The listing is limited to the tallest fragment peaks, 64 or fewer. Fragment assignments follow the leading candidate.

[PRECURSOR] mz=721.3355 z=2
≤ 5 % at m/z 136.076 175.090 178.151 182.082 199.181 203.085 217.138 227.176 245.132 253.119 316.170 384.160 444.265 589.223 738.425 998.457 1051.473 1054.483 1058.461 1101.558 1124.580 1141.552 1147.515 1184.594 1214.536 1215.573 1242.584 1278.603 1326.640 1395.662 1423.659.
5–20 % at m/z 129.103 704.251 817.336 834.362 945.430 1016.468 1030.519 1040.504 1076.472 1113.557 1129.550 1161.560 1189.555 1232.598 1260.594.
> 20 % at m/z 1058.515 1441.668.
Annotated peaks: y(1) (182.082); y(2) (253.119); y(3) (384.160); y(6) (738.425); y(9) (1124.580); y(11) (1326.640); b(5) (589.223); b(6) (704.251); b(7) (817.336); b(8) (945.430); b(9) (1058.515); b(10) (1189.555); b(11) (1260.594); b(9)-H2O (1040.504); b(11)-H2O (1242.584); a(9) (1030.519); a(10) (1161.560); a(11) (1232.598); prec (1441.668); int. LMA (316.170); int. KLMA (444.265); imm Y (136.076)
Interpretation: DSDRDDLKLMAY (confidence 99%)
Mods: none
Mass error: +0.7 ppm
Protein match: PAX-interacting protein 1 (PAXIP1, Q6ZW49)
Residues: 718-729
Species: Homo sapiens
Stretches of unproven order: S2-D3, R4-D5

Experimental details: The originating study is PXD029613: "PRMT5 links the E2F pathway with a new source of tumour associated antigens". Biological source: Homo sapiens. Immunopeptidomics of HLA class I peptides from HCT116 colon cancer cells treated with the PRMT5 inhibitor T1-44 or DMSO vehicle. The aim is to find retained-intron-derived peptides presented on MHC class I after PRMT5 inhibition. Recorded for this sample: strain: HCT116; material: colon cancer cells. These are peptides measured without any protease digest. Source instrument: Orbitrap Fusion Lumos.